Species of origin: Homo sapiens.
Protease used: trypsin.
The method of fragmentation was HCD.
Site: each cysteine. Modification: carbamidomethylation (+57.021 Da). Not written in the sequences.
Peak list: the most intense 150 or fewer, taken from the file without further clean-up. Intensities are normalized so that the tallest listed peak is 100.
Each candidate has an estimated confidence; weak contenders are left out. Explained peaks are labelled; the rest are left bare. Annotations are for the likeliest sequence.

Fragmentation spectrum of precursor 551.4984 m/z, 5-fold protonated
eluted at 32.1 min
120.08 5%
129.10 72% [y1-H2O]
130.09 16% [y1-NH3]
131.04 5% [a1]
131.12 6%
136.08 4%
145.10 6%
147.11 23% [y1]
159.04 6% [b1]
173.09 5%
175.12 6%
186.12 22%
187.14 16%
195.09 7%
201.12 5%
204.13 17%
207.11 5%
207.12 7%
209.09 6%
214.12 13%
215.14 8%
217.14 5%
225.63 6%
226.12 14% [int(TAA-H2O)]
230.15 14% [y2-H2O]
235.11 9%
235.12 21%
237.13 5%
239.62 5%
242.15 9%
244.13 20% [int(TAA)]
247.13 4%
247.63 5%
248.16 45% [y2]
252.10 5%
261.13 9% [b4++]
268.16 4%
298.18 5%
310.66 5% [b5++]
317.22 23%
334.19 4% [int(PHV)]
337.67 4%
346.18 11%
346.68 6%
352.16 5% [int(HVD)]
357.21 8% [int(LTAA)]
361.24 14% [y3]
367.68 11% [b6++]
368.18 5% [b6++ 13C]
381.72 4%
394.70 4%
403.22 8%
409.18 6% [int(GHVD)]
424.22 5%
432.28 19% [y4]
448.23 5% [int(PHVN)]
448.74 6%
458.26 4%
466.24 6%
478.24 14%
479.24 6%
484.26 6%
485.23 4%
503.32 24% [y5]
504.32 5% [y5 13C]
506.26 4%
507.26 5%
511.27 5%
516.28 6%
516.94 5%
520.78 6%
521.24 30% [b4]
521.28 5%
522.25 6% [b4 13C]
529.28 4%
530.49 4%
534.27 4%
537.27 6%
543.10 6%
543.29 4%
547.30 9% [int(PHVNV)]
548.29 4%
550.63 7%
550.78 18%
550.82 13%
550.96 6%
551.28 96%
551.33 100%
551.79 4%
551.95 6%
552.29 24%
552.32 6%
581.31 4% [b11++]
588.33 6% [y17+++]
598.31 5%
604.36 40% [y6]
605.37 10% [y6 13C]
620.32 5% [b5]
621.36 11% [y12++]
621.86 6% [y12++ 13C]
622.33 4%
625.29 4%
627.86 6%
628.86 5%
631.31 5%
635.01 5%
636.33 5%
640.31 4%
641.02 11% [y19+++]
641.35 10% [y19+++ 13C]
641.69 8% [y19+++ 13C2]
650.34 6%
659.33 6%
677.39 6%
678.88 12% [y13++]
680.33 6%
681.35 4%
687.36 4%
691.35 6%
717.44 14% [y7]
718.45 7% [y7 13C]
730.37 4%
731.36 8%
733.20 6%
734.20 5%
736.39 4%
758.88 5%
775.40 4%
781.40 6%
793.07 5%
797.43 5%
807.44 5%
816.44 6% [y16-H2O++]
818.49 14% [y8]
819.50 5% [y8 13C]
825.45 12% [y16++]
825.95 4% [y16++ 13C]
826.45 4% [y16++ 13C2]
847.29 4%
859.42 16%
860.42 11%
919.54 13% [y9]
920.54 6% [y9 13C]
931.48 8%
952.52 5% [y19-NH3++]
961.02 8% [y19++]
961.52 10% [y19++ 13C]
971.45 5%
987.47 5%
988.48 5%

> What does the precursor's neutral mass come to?
Using (m/z − 1.00728) × 5, the mass is 2752.456 Da.

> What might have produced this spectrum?
(carb)-DKPHVNVGTIGHVDHGKTTLTAAITK [0.99]